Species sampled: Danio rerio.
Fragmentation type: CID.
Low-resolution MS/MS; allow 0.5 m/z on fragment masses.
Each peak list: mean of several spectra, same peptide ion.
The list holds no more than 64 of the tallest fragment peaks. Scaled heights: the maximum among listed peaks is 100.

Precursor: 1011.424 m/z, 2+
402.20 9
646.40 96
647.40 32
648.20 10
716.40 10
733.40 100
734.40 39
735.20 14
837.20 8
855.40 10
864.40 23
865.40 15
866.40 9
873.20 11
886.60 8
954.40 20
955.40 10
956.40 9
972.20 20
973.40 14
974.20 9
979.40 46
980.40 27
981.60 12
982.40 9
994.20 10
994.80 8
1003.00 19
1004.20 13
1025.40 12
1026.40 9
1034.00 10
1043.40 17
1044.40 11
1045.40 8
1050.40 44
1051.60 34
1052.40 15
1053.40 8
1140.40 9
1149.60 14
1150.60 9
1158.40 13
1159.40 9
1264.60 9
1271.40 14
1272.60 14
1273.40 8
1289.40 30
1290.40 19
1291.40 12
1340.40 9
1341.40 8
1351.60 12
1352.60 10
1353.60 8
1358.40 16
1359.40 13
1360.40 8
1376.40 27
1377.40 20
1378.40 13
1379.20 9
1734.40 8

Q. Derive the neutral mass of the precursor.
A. 2020.833 Da, obtained as 2 × (m/z − 1.00728).

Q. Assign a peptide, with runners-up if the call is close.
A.
  SYEC(cam)MSDVADMSPFLNR: confident, 99%

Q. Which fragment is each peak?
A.
733.40  y6
646.40  y5
979.40  y8
1050.40  y9
734.40  y6 iso1
1051.60  y9 iso1
647.40  y5 iso1
1289.40  b11
1376.40  b12
980.40  y8 iso1
864.40  y7
972.20  b8
1377.40  b12 iso1
1290.40  b11 iso1
1043.40  b9
1358.40  b12-H2O
865.40  y7 iso1
1271.40  b11-H2O
1272.60  b11-H2O iso1
1149.60  y10
1158.40  b10
1359.40  b12-H2O iso1
1025.40  b9-H2O
1351.60  y12
1044.40  b9 iso1
873.20  b7
716.40  y6-NH3
1352.60  y12 iso1
1140.40  b10-H2O
1159.40  b10 iso1
1026.40  b9-H2O iso1
1264.60  y11
402.20  y3
1150.60  y10 iso1
886.60  y15^2+

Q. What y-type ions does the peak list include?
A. y3, y5, y6, y7, y8, y9, y10, y11, y12 and y15.

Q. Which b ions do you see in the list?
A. b7, b8, b9, b10, b11 and b12.

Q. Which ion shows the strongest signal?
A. At m/z 733.40 the ion is y6, which denotes the last 6 residues (SPFLNR), charge 1+.

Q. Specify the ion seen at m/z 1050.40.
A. That peak, m/z 1050.40, is y9: the last 9 residues (ADMSPFLNR), charge 1+.